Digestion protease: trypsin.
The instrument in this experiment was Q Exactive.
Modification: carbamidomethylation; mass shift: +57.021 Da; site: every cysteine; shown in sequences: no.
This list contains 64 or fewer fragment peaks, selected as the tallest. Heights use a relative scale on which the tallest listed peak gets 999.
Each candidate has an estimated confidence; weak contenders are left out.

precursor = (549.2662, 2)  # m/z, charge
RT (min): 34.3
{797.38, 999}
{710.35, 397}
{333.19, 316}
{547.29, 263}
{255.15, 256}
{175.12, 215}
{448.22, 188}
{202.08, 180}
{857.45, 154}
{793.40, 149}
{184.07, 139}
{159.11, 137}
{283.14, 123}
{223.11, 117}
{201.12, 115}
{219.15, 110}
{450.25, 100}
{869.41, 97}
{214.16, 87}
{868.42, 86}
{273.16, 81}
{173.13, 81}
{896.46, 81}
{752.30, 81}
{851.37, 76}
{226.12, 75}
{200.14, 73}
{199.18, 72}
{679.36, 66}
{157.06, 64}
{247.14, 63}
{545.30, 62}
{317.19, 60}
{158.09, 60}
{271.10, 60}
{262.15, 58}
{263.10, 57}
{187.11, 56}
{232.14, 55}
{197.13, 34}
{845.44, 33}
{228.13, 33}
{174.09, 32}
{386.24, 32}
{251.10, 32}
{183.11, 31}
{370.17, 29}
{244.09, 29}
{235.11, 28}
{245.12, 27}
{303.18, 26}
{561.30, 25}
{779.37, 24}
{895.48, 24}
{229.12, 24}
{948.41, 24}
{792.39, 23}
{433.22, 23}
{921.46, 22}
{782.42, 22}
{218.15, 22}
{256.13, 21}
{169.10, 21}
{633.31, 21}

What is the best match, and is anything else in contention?
GGSVSYVDASR - secure, 99%

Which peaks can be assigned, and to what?
797.38 = y7; 710.35 = y6; 333.19 = y3; 547.29 = y5; 175.12 = y1; 448.22 = y4; 202.08 = b3; 184.07 = b3-H2O; 159.11 = internal-SV-CO; 283.14 = b4-H2O; 223.11 = internal-SY-CO; 896.46 = y8; 158.09 = y1-NH3; 262.15 = y2; 187.11 = internal-SV; 174.09 = a3; 251.10 = internal-SY; 370.17 = b5-H2O; 245.12 = y2-NH3; 779.37 = y7-H2O; 169.10 = internal-SV-H2O